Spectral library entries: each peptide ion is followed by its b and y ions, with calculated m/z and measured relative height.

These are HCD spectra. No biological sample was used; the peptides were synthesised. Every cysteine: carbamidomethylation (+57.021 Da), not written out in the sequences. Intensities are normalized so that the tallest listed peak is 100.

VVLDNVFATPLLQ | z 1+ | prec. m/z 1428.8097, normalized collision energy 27
147.076 : 2 y1 | 199.144 : 3 b2
260.160 : 16 y2 | 312.228 : 2 b3
373.245 : 1 y3 | 427.255 : 7 b4
470.297 : 100 y4 | 541.298 : 53 b5
571.345 : 43 y5 | 640.366 : 67 b6
642.382 : 4 y6 | 787.435 : 25 b7
789.451 : 12 y7 | 858.472 : 31 b8
888.519 : 3 y8 | 959.520 : 60 b9
1002.562 : 1 y9 | 1056.572 : 4 b10
1169.656 : 9 b11 | 1282.741 : 6 b12

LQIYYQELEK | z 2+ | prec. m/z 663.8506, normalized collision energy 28
147.113 : 3 y1 | 242.150 : 100 b2
276.155 : 3 y2 | 355.234 : 17 b3
389.239 : 5 y3 | 486.737 : 2 y7++
518.282 : 7 y4 | 543.279 : 2 y8++
607.309 : 2 y9++ | 646.341 : 15 y5
681.361 : 1 b5 | 809.404 : 28 y6
809.419 : 28 b6 | 938.462 : 1 b7
972.467 : 62 y7 | 1051.546 : 1 b8
1085.551 : 91 y8 | 1213.610 : 2 y9

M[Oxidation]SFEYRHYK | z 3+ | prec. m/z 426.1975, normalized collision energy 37
147.113 : 100 y1 | 235.075 : 6 b2
302.172 : 5 y4++ | 310.176 : 61 y2
382.143 : 3 b3 | 383.703 : 44 y5++
415.679 : 6 b6++ | 447.235 : 29 y3
448.225 : 57 y6++ | 521.759 : 19 y7++
565.275 : 9 y8++ | 603.336 : 16 y4
766.399 : 50 y5 | 830.350 : 24 b6
895.442 : 38 y6

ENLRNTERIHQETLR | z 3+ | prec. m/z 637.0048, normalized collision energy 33
175.119 : 100 y1 | 244.093 : 14 b2
389.251 : 31 y3 | 392.209 : 15 y6++
448.751 : 6 y7++ | 507.260 : 33 b8++
513.278 : 10 b4 | 518.293 : 18 y4
526.802 : 33 y8++ | 632.331 : 28 b10++
641.847 : 16 y10++ | 646.352 : 39 y5
696.361 : 8 b11++ | 698.868 : 41 y11++
760.882 : 32 b12++ | 783.411 : 29 y6
811.406 : 28 b13++ | 857.411 : 13 b7
867.948 : 52 b14++ | 896.495 : 24 y7

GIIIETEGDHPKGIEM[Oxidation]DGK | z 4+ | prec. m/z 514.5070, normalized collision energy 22
171.113 : 29 b2 | 204.134 : 7 y2
284.197 : 20 b3 | 397.281 : 2 b4
495.750 : 6 y9++ | 510.568 : 11 y14+++
553.582 : 29 y15+++ | 564.279 : 3 y10++
591.277 : 82 y16+++ | 628.972 : 100 y17+++
650.304 : 13 y12++ | 714.825 : 11 y13++
765.345 : 57 y7 | 765.349 : 57 y14++
829.870 : 74 y15++ | 886.412 : 9 y16++

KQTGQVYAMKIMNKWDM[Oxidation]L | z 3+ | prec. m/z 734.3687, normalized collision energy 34
132.102 : 14 y1 | 257.161 : 44 b2
272.148 : 5 b5++ | 279.137 : 65 y2
321.682 : 4 b6++ | 358.208 : 33 b3
394.164 : 23 y3 | 403.214 : 9 b7++
438.732 : 9 b8++ | 504.253 : 6 b9++
543.289 : 41 b5 | 580.244 : 15 y4
597.804 : 13 y9++ | 624.842 : 18 b11++
642.357 : 100 b6 | 663.324 : 5 y10++
690.362 : 6 b12++ | 708.339 : 30 y5
780.375 : 8 y12++ | 805.420 : 35 b7
811.431 : 11 b14++ | 822.381 : 37 y6
876.457 : 58 b8 | 904.471 : 4 b15++
922.449 : 4 y15++ | 953.422 : 55 y7
961.984 : 6 b16++ | 972.973 : 11 y16++
1007.498 : 43 b9 | 1066.506 : 31 y8
1135.593 : 8 b10 | 1194.601 : 12 y9

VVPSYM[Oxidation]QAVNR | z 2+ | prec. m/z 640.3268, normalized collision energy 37
175.119 : 30 y1 | 199.144 : 30 b2
289.162 : 29 y2 | 367.684 : 12 y6++
388.230 : 33 y3 | 449.216 : 13 y7++
459.267 : 62 y4 | 492.732 : 3 y8++
541.258 : 100 y9++ | 587.326 : 90 y5
590.793 : 1 y10++ | 734.361 : 45 y6
897.425 : 38 y7 | 984.457 : 71 y8
991.492 : 1 b9 | 1081.510 : 34 y9

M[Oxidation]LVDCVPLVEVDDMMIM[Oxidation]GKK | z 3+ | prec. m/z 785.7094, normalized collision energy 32
147.113 : 16 y1 | 240.136 : 6 y4++
261.127 : 74 b2 | 332.229 : 6 y3
360.195 : 64 b3 | 362.198 : 4 y6++
475.222 : 13 b4 | 479.265 : 19 y4
635.253 : 7 b5 | 656.801 : 5 y11++
706.335 : 17 y12++ | 723.389 : 17 y6
734.321 : 36 b6 | 811.404 : 100 y14++
831.374 : 9 b7 | 854.430 : 21 y7
860.938 : 13 y15++ | 940.953 : 13 y16++
944.458 : 15 b8 | 969.457 : 20 y8
998.467 : 14 y17++ | 1043.526 : 12 b9
1048.001 : 11 y18++ | 1084.484 : 35 y9
1183.552 : 23 y10 | 1312.595 : 37 y11
1411.663 : 21 y12 | 1621.800 : 16 y14

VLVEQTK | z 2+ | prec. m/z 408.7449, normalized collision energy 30
147.113 : 33 y1 | 213.160 : 38 b2
248.160 : 11 y2 | 376.219 : 8 y3
505.262 : 25 y4 | 604.330 : 100 y5
717.414 : 31 y6